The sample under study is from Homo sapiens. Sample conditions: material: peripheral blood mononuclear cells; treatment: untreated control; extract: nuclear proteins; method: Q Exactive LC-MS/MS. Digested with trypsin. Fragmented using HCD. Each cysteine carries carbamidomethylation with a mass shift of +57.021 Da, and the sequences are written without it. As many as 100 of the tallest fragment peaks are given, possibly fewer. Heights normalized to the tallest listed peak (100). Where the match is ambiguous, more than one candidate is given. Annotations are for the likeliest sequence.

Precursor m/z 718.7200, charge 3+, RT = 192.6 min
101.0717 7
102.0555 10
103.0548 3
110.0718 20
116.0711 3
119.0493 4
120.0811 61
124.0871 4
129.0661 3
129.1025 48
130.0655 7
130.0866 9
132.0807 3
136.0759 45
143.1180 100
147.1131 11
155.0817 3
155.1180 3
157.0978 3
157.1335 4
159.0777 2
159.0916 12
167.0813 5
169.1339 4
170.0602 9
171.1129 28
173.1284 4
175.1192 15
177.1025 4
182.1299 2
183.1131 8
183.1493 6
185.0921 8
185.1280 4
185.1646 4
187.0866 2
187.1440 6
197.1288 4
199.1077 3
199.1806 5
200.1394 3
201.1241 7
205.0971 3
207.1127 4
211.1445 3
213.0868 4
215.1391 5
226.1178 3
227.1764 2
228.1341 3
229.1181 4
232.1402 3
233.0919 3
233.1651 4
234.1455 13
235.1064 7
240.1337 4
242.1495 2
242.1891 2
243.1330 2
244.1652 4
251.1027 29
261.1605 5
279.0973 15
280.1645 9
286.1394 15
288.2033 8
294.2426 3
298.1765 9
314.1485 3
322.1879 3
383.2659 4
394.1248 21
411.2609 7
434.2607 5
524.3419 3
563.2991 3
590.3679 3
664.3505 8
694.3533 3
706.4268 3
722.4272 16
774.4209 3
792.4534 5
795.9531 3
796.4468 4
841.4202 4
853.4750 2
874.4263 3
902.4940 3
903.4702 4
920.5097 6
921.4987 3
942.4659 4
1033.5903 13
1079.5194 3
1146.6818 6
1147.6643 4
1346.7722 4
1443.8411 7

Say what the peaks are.
147.1131 (y1 +K); 234.1455 (y2 +S); 434.2607 (y4 +SI); 563.2991 (y5 +E); 664.3505 (y6 +T); 792.4534 (y7 +K); 920.5097 (y8 +Q); 1033.5903 (y9 +L); 1146.6818 (y10 +I); 1346.7722 (y12 +SL); 1443.8411 (y13 +P); 722.4272 (y13 2+); 795.9531 (y14 2+ +F); 853.4750 (y15 2+ +D); 171.1129 (b2 +GI); 286.1394 (b3 +D); 129.1025 (y1-H2O); 130.0866 (y1-NH3); 902.4940 (y8-H2O); 903.4702 (y8-NH3); 143.1180 (a2); 157.0978 (internal PS-CO); 167.0813 (internal PS-H2O); 173.1284 (internal SL-CO); 183.1131 (internal SL-H2O); 185.0921 (internal PS); 199.1806 (internal LI-CO); 201.1241 (internal SL); 227.1764 (internal LI); 229.1181 (internal ID); 242.1495 (internal LQ); 251.1027 (internal DY-CO); 279.0973 (internal DY); 280.1645 (internal PSL-H2O); 298.1765 (internal PSL); 394.1248 (internal DYD); 411.2609 (internal PSLI); 524.3419 (internal PSLIL); 101.0717 (immonium Q); 102.0555 (immonium E); 120.0811 (immonium F); 136.0759 (immonium Y)

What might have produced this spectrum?
GIDYDFPSLILQKTESISK (0.90)